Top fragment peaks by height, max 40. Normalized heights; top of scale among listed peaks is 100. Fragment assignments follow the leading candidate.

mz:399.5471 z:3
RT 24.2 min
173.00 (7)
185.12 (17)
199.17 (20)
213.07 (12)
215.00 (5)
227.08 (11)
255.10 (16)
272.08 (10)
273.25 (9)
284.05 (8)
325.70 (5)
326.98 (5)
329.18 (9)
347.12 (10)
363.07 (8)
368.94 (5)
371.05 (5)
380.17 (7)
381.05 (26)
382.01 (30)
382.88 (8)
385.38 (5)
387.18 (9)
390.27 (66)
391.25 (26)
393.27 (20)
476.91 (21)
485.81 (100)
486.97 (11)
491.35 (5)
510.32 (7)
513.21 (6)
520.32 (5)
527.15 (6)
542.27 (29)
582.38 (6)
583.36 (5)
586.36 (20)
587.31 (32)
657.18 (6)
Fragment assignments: 485.81 y9 2+, 542.27 b5 or y10 2+, 381.05 y3-NH3, 199.17 a2, 227.08 b2, 272.08 b5 2+, 380.17 y3-H2O, 513.21 y4
Peptide call: LLESVAADNHK [95%]
Theoretical neutral mass: 1195.6197 Da; Intensity explained: 34%; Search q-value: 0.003

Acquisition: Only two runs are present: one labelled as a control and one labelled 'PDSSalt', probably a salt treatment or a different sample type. Proteolytic enzyme: trypsin. Peptides were fragmented with CID. Expect fragment mass errors of up to 0.5 m/z.